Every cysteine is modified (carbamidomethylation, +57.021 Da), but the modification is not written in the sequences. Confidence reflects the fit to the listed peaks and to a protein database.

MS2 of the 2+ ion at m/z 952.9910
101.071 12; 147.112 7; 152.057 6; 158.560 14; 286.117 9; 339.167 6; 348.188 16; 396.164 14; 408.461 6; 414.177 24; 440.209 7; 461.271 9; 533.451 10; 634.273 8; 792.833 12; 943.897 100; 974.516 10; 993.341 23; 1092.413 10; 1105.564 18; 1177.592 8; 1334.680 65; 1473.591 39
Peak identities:
Imm-Q	101.071
y1	147.112
b3-H2O	339.167
y3	348.188
b4-H2O	440.209
y4	461.271
y9	974.516
y10	1105.564
y13	1334.680
Candidate sequences: {"EVQTLSAAMANVTQISNK": "90%"}
Modified residues: none
Calculated mass: 1903.9673 Da
Mass error: +0.1 ppm
Share of listed intensity explained: 35%
Cleavages seen: 6 of 17
From protein: Flagellar motor switch protein FliG (fliG, P0ABZ3)
Precursor neutral mass: 1903.967 Da
Residues the ladder does not order: E1-L5, S6-A8, A10-Q14, S16-N17

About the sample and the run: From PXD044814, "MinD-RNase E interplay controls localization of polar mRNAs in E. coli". Organism(s): Escherichia coli. Recorded for this sample: strain: chi1488 (minicell-producing); material: minicells (cell poles); extract: anti-GFP pull-down of MS2-GFP-bound RNA, on-bead tryptic digest. Protease used: trypsin. Instrument for these spectra: Q Exactive Plus. Fragment peaks have been charge-reduced to 1+ wherever their charge could be determined.